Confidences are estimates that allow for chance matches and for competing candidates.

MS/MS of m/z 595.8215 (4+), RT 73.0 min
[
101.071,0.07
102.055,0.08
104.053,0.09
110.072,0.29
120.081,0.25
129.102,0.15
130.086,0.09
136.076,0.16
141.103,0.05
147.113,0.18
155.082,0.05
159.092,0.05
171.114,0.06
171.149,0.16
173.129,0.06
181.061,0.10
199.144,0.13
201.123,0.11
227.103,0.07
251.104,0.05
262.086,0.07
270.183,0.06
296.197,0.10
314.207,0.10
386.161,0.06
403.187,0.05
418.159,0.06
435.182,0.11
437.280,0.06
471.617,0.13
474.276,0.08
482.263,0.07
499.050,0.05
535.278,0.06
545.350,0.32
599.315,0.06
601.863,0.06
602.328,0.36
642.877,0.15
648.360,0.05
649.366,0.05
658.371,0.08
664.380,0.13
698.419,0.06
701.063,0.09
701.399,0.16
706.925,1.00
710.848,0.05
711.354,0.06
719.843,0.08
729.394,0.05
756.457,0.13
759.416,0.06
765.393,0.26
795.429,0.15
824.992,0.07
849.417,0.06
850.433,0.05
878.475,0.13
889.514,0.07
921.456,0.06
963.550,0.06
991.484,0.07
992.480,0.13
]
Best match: NM[Oxidation]QNVEHVPLTLDRAMRLVK
Assignment confidence: good, 90%
Modifications: oxidation on M2; Backbone bonds with an ion: 9 of 19; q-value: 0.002; Taxon: Mus musculus; Neutral mass: 2379.257 Da; Order not fixed by the main ion series: N1-M2, N4-V5, P9-L10, T11-D13, R14-V19
Identified fragments:
[
101.071,0.07 Imm-Q
102.055,0.08 Imm-E
104.053,0.09 Imm-M
110.072,0.29 Imm-H
120.081,0.25 n/a
129.102,0.15 y1-H2O
130.086,0.09 y1-NH3
136.076,0.16 n/a
141.103,0.05 n/a
147.113,0.18 y1
155.082,0.05 n/a
159.092,0.05 n/a
171.114,0.06 n/a
171.149,0.16 n/a
173.129,0.06 n/a
181.061,0.10 n/a
199.144,0.13 n/a
201.123,0.11 n/a
227.103,0.07 n/a
251.104,0.05 n/a
262.086,0.07 b2
270.183,0.06 n/a
296.197,0.10 n/a
314.207,0.10 n/a
386.161,0.06 n/a
403.187,0.05 n/a
418.159,0.06 n/a
435.182,0.11 b7^2+
437.280,0.06 y7^2+
471.617,0.13 y12^3+
474.276,0.08 n/a
482.263,0.07 n/a
499.050,0.05 n/a
535.278,0.06 n/a
545.350,0.32 n/a
599.315,0.06 n/a
601.863,0.06 y10^2+
602.328,0.36 n/a
642.877,0.15 n/a
648.360,0.05 n/a
649.366,0.05 n/a
658.371,0.08 n/a
664.380,0.13 y17^3+
698.419,0.06 y12-NH3^2+
701.063,0.09 n/a
701.399,0.16 n/a
706.925,1.00 y12^2+
710.848,0.05 n/a
711.354,0.06 n/a
719.843,0.08 n/a
729.394,0.05 n/a
756.457,0.13 y13^2+
759.416,0.06 n/a
765.393,0.26 n/a
795.429,0.15 n/a
824.992,0.07 y14^2+
849.417,0.06 n/a
850.433,0.05 n/a
878.475,0.13 n/a
889.514,0.07 y15^2+
921.456,0.06 n/a
963.550,0.06 n/a
991.484,0.07 n/a
992.480,0.13 n/a
]

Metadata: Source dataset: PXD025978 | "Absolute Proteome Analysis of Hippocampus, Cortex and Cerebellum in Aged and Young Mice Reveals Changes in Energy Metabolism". Species: Mus musculus. Sample details: strain: C57BL/10J; extract: SDS lysate, MED FASP LysC and trypsin digest. Proteins were digested with trypsin. Mass spectrometer: Q Exactive HF. Fragmentation method: HCD.